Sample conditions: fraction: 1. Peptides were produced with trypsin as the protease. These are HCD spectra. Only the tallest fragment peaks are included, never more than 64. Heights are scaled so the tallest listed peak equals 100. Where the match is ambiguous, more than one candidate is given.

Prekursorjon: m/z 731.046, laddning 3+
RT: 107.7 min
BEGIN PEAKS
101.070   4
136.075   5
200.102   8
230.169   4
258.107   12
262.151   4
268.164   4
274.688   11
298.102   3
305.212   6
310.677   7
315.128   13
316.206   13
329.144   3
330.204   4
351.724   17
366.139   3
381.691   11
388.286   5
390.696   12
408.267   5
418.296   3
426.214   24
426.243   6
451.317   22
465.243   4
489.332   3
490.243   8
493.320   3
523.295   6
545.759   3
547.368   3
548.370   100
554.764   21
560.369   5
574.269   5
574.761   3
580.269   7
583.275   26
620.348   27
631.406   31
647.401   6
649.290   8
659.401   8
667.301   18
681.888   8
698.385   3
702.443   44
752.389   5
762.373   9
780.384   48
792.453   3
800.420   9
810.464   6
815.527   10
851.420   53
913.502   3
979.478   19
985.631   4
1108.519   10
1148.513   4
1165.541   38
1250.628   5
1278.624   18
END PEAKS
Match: (+304.21)-C(+57.02)DSLAQEGLLAT(+79.97)PK(+304.21)
Conf.: 99%
PTMs: a TMTpro tag on the N-terminus, carbamidomethylation on C1, phosphorylation on T12 and a TMTpro tag on K14
Molecular formula: C79[13C]14H158N19[15N]4O32PS
Calculated monoisotopic mass: 2190.1253 Da
Intensity explained: 71%
Cleavages seen: 12 of 13
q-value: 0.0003
Observed mass: 2190.116 Da
Peak annotations:
mz,ion
451.317,y_1
548.370,y_2
274.688,y_2(2+)
800.420,y_4
913.502,y_5
465.243,b_1
580.269,b_2
667.301,b_3
780.384,b_4
851.420,b_5
979.478,b_6
1108.519,b_7
1165.541,b_8
1278.624,b_9
631.406,y_3-H3PO4
316.206,y_3-H3PO4(2+)
702.443,y_4-H3PO4
351.724,y_4-H3PO4(2+)
815.527,y_5-H3PO4
408.267,y_5-H3PO4(2+)
985.631,y_7-H3PO4
493.320,y_7-H3PO4(2+)
649.290,b_3-H2O
762.373,b_4-H2O
1148.513,b_8-NH3
752.389,a_4
1250.628,a_9
698.385,parent-H3PO4(3+)
200.102,internal AQ
258.107,internal QE
315.128,internal QEG
329.144,internal AQE
366.139,internal LAT(+79.97)
101.070,Imm-Q
305.212,whole tag